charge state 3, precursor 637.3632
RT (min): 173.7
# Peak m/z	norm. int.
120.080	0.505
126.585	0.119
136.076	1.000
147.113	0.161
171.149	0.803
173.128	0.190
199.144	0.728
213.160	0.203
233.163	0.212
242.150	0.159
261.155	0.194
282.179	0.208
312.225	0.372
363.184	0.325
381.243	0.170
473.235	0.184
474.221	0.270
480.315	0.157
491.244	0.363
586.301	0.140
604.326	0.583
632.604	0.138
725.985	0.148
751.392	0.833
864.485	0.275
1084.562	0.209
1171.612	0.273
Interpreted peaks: 120.08 imm. F, 136.08 imm. Y, 147.11 y1, 171.15 a2, 199.14 b2, 213.16 internal VL, 242.15 internal LQ, 312.23 b3, 363.18 y3, 473.24 y4-H2O, 474.22 y4-NH3, 480.32 b5-H2O, 491.24 y4, 586.30 y10²⁺, 604.33 y5, 751.39 y6, 864.49 y7, 1084.56 y9, 1171.61 y10
Candidates:
#1 VVLVSLQSGYLFIQTDK 90%
Modified residues: none
Elemental formula: C89H144N20O26
Theoretical neutral mass: 1909.0561 Da
Precursor error: +6.1 ppm
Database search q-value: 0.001
Species: Homo sapiens
Precursor neutral mass: 1909.068 Da

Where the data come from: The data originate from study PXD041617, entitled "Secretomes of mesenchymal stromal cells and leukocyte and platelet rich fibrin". Source species: Homo sapiens. Conditioned media (48 h supplement-free culture or L-PRF), 3 kDa ultrafiltration, BCA assay, 10 µg protein trypsin digested; 0.5 µg peptides on Ultimate 3000 nano-LC with Orbitrap Exploris 480, label-free quantitation. Enzyme: trypsin. Frag. method: HCD.